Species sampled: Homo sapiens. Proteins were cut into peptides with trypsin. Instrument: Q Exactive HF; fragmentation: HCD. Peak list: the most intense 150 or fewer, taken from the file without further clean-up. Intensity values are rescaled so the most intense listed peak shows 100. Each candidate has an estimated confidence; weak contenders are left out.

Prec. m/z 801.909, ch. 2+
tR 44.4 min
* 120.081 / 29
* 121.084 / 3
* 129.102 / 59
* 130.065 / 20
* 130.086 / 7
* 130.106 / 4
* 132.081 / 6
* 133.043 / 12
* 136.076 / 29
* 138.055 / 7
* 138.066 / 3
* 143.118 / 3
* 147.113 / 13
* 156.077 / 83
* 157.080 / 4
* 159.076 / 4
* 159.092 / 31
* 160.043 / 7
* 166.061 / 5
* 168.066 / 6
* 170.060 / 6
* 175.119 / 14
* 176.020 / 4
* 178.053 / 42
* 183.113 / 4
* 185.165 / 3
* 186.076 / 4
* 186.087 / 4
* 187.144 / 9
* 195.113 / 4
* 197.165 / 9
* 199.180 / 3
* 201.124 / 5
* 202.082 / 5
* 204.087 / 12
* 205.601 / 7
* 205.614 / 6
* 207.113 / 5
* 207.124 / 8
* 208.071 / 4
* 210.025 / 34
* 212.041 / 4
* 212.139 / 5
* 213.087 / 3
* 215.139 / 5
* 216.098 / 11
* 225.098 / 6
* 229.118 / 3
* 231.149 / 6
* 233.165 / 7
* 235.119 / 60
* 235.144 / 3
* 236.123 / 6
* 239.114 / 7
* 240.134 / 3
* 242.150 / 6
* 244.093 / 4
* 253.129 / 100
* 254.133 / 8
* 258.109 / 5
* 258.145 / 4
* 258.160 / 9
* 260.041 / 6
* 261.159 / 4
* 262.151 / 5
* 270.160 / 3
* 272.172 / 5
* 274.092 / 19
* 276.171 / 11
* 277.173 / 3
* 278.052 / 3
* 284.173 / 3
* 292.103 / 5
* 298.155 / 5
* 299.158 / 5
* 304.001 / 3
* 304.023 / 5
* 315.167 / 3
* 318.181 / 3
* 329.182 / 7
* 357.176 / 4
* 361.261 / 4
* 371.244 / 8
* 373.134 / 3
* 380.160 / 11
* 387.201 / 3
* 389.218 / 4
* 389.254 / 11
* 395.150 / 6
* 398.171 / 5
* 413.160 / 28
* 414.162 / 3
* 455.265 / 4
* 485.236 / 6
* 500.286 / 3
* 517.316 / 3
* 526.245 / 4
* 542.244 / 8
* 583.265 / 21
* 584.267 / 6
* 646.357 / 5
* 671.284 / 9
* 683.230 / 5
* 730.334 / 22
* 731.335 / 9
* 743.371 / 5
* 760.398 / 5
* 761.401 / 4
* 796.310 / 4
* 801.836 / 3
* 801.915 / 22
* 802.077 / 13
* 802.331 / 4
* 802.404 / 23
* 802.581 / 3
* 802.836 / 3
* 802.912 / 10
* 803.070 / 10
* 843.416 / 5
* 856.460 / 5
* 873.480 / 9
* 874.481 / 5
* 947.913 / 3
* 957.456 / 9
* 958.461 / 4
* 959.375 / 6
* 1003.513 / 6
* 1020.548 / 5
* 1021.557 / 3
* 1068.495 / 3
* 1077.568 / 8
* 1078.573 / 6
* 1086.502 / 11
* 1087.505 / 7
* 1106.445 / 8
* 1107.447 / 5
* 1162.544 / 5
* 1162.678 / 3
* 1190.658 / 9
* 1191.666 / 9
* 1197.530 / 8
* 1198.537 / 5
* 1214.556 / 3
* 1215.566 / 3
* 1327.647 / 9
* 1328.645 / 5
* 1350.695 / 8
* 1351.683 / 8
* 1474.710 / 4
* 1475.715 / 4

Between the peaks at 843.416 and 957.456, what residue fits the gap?
Gap 114.040: asparagine (N), residue mass 114.043.

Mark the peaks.
- imm. F, 120.081
- imm. F M+1, 121.084
- imm. C(cam), 133.043
- y1-H2O, 138.066
- y1, 156.077
- y1 M+1, 157.080
- y2-H2O, 235.119
- y2-H2O M+1, 236.123
- y2, 253.129
- y2 M+1, 254.133
- b2-H2O, 258.160
- b2, 276.171
- b2 M+1, 277.173
- internal IFG, 318.181
- internal ENI, 357.176
- a3, 361.261
- b3-H2O, 371.244
- internal FIQ, 389.218
- b3, 389.254
- y3-H2O, 395.150
- y3, 413.160
- y3 M+1, 414.162
- internal IQEN, 485.236
- b4-NH3, 500.286
- b4, 517.316
- y4, 526.245
- y5, 583.265
- y5 M+1, 584.267
- b5, 646.357
- y6, 730.334
- y6 M+1, 731.335
- b6-NH3, 743.371
- b6, 760.398
- b6 M+1, 761.401
- y7, 843.416
- b7-NH3, 856.460
- b7, 873.480
- b7 M+1, 874.481
- y8, 957.456
- y8 M+1, 958.461
- b8, 1020.548
- b8 M+1, 1021.557
- y9-H2O, 1068.495
- b9, 1077.568
- b9 M+1, 1078.573
- y9, 1086.502
- y9 M+1, 1087.505
- b10, 1190.658
- b10 M+1, 1191.666
- y10-NH3, 1197.530
- y10-NH3 M+1, 1198.537
- y10, 1214.556
- y10 M+1, 1215.566
- y11, 1327.647
- y11 M+1, 1328.645
- b11, 1350.695
- y12, 1474.710
- y12 M+1, 1475.715

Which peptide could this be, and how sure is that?
- KFIQENIFGIC(cam)PH [99%]

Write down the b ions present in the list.
b2, b3, b4, b5, b6, b7, b8, b9, b10 and b11.

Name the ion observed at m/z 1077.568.
The ion observed at m/z 1077.568 is b9. It represents the first 9 residues (KFIQENIFG), charge 1+.

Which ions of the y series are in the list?
y1, y2, y3, y4, y5, y6, y7, y8, y9, y10, y11 and y12.

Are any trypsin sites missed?
1, namely after K1.